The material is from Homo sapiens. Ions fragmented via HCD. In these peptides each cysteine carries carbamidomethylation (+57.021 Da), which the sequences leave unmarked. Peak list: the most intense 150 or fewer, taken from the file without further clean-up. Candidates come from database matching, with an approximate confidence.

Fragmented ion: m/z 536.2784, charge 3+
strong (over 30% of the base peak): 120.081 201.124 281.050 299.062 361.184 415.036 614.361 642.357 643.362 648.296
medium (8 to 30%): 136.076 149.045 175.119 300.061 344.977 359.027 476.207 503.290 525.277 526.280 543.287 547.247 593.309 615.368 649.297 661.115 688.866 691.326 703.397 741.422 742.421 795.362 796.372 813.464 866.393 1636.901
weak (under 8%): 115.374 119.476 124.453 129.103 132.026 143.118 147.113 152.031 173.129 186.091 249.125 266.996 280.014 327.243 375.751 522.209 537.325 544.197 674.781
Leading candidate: RTTPSVVAFTADGER (confident, 99%)
Mods: none | Elemental formula: C68H111N21O24 | Monoisotopic mass: 1605.8111 Da | Mass error: +1.4 ppm | Intensity explained: 50% | Bond coverage: 9 of 14 | Taxon: Homo sapiens
Fragment matches:
b6	642.357
immonium F	120.081
y3	361.184
b6 13C	643.362
y6	648.296
a6	614.361
b7	741.422
y1	175.119
y5	547.247
b5	543.287
a6 13C	615.368
b7 13C	742.421
y8	866.393
b5-H2O	525.277
y4	476.207
y7	795.362
y6 13C	649.297
FT internal	249.125